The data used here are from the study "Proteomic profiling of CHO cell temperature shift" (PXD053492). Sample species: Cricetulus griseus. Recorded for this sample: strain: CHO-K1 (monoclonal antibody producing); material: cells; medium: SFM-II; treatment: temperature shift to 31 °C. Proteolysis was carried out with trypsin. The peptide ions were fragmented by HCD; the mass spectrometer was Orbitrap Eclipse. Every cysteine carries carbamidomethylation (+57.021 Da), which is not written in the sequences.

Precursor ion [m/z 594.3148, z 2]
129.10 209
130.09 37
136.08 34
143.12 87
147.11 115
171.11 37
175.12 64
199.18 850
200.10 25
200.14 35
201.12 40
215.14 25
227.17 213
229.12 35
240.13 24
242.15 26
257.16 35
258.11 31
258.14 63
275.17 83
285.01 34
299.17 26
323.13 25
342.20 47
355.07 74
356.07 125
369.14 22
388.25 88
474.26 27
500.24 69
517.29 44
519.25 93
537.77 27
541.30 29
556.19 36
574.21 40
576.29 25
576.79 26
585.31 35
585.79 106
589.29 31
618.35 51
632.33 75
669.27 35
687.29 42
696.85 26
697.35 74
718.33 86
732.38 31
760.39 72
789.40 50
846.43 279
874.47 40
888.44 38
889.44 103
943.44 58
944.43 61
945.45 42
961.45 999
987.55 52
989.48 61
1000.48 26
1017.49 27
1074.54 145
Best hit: LLDGGNTEIQK [0.99]
PTMs: none | Formula: C50H86N14O19 | Mass error: -3.6 ppm | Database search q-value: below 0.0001 | Observed mass: 1186.615 Da
Annotation:
129.10 209 y1-H2O
130.09 37 y1-NH3
136.08 34 n/a
143.12 87 n/a
147.11 115 y1
171.11 37 n/a
175.12 64 n/a
199.18 850 a2
200.10 25 n/a
200.14 35 n/a
201.12 40 int. LD-CO
215.14 25 n/a
227.17 213 b2
229.12 35 int. LD
240.13 24 n/a
242.15 26 int. IQ
257.16 35 y2-H2O
258.11 31 n/a
258.14 63 y2-NH3
275.17 83 y2
285.01 34 n/a
299.17 26 n/a
323.13 25 n/a
342.20 47 b3
355.07 74 n/a
356.07 125 n/a
369.14 22 n/a
388.25 88 y3
474.26 27 n/a
500.24 69 n/a
517.29 44 y4
519.25 93 n/a
537.77 27 y10^2
541.30 29 n/a
556.19 36 n/a
574.21 40 n/a
576.29 25 n/a
576.79 26 n/a
585.31 35 precursor-H2O^2
585.79 106 n/a
589.29 31 n/a
618.35 51 y5
632.33 75 n/a
669.27 35 n/a
687.29 42 n/a
696.85 26 n/a
697.35 74 n/a
718.33 86 n/a
732.38 31 y6
760.39 72 n/a
789.40 50 y7
846.43 279 y8
874.47 40 n/a
888.44 38 n/a
889.44 103 n/a
943.44 58 y9-H2O
944.43 61 y9-NH3
945.45 42 n/a
961.45 999 y9
987.55 52 n/a
989.48 61 n/a
1000.48 26 n/a
1017.49 27 n/a
1074.54 145 y10